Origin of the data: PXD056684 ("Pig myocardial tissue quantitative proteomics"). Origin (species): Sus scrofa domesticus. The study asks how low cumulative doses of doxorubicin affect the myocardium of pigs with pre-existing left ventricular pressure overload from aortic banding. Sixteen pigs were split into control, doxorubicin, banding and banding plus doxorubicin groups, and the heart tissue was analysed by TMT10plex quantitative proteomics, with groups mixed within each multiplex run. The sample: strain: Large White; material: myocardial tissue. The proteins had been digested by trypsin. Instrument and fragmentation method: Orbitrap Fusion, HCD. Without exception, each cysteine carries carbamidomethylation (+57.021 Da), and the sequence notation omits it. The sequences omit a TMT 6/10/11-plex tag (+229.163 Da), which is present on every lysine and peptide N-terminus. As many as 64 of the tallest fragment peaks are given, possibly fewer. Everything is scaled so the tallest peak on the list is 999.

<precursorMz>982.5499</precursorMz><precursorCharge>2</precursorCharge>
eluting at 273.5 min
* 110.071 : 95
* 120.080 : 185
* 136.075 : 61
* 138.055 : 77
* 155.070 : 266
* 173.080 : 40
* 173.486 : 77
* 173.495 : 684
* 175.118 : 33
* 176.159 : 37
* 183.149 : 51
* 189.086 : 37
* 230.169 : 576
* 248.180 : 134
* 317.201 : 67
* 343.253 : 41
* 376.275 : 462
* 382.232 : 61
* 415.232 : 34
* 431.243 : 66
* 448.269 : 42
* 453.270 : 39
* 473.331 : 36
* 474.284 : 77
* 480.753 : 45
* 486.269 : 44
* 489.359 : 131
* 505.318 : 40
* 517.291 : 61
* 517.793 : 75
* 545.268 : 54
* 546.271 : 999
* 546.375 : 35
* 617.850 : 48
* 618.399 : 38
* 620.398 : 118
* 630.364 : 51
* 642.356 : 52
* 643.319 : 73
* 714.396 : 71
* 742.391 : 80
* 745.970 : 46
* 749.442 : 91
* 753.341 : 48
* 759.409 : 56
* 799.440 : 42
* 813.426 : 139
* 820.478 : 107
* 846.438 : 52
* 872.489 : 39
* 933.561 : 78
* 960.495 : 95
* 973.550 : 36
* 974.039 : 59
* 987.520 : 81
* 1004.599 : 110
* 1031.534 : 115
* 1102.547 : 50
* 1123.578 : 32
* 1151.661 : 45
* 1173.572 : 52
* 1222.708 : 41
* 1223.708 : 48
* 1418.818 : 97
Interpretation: SNDPVAFALAEMLK
Confidence in the match: near certain
Chemical formula: C83[13C]8H148N18[15N]2O25S
Theoretical neutral mass: 1963.0854 Da
Error: -0.1 ppm
Share of listed intensity explained: 58%
Cleavages seen: 13 of 13
Neutral mass: 1963.085 Da
Assigned peaks:
* 110.071 : 95 ?
* 120.080 : 185 F immonium
* 136.075 : 61 ?
* 138.055 : 77 ?
* 155.070 : 266 ?
* 173.080 : 40 ?
* 173.486 : 77 ?
* 173.495 : 684 ?
* 175.118 : 33 ?
* 176.159 : 37 ?
* 183.149 : 51 ?
* 189.086 : 37 ?
* 230.169 : 576 intact tag
* 248.180 : 134 ?
* 317.201 : 67 b1
* 343.253 : 41 ?
* 376.275 : 462 y1
* 382.232 : 61 ?
* 415.232 : 34 int(PVAF)
* 431.243 : 66 b2
* 448.269 : 42 ?
* 453.270 : 39 ?
* 473.331 : 36 ?
* 474.284 : 77 ?
* 480.753 : 45 ?
* 486.269 : 44 int(PVAFA)
* 489.359 : 131 y2
* 505.318 : 40 ?
* 517.291 : 61 ?
* 517.793 : 75 ?
* 545.268 : 54 ?
* 546.271 : 999 b3
* 546.375 : 35 ?
* 617.850 : 48 ?
* 618.399 : 38 ?
* 620.398 : 118 y3
* 630.364 : 51 ?
* 642.356 : 52 ?
* 643.319 : 73 b4
* 714.396 : 71 a5
* 742.391 : 80 b5
* 745.970 : 46 ?
* 749.442 : 91 y4
* 753.341 : 48 ?
* 759.409 : 56 ?
* 799.440 : 42 ?
* 813.426 : 139 b6
* 820.478 : 107 y5
* 846.438 : 52 ?
* 872.489 : 39 ?
* 933.561 : 78 y6
* 960.495 : 95 b7
* 973.550 : 36 p-H2O++
* 974.039 : 59 p-NH3++
* 987.520 : 81 ?
* 1004.599 : 110 y7
* 1031.534 : 115 b8
* 1102.547 : 50 ?
* 1123.578 : 32 ?
* 1151.661 : 45 y8
* 1173.572 : 52 ?
* 1222.708 : 41 y9
* 1223.708 : 48 y9 iso1
* 1418.818 : 97 y11